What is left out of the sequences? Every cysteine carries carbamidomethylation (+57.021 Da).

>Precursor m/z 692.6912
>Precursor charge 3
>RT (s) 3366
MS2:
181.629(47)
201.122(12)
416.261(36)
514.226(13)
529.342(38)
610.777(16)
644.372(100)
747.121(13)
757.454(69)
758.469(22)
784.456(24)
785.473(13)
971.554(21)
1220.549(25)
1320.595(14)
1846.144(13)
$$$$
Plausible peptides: {"TKVDLM[+15.9949]DQGTDVIDILAGR": 0.90}
Mods: oxidation on M6
Calculated monoisotopic mass: 2075.0569 Da
Precursor mass error: -2.5 ppm
Intensity explained: 64%
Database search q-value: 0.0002
From protein: Vacuolar protein sorting-associated protein 1 (VPS1, P21576)
Protein positions: 247-265
Taxon: Saccharomyces cerevisiae
Residues whose order the peaks leave open: T1-T10, L16-R19
Peaks accounted for:
416.261 y4
529.342 y5
610.777 b11²⁺
644.372 y6
757.454 y7
971.554 y9
1220.549 b11

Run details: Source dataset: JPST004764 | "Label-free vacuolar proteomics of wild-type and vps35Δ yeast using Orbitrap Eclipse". Sample species: Saccharomyces cerevisiae. Conditions of this sample: strain: BY4741; material: isolated vacuoles; genotype: vps35 deletion; time: stationary phase. Cleaved with trypsin. Measured on Orbitrap Eclipse (HCD).